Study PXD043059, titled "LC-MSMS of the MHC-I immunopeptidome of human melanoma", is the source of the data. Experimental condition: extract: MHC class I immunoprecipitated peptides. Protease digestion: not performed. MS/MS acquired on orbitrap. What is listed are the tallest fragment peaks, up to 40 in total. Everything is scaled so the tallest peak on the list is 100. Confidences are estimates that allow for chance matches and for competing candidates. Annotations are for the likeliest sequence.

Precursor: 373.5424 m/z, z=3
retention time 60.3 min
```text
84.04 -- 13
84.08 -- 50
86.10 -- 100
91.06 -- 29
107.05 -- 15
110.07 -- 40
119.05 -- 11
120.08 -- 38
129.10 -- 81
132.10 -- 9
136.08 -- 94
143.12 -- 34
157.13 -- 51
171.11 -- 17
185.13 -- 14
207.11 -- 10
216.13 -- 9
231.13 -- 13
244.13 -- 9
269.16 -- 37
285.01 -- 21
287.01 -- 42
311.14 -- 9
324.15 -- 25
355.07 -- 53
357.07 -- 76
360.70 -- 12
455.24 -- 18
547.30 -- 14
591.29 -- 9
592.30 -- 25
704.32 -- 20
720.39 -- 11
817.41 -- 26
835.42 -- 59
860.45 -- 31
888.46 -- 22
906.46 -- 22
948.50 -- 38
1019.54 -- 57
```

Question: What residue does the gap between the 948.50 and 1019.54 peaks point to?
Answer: The step is 71.04; alanine (A) has residue mass 71.04 and matches it.

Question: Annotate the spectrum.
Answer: y1+ = 132.10; y2+ = 269.16; y3+ = 455.24; y4+ = 592.30; y5+ = 720.39; y5++ = 360.70; y6+ = 835.42; y7+ = 948.50; y8+ = 1019.54; b2+ = 171.11; y6-H2O+ = 817.41; a2+ = 143.12; imm K-NH3 = 84.08; imm L/I = 86.10; imm H = 110.07

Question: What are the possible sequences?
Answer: VALDKHWHL, probability 99%

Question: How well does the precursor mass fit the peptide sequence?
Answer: Against the calculated m/z of 373.5417, the error is +1.9 ppm.

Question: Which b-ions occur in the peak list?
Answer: b2.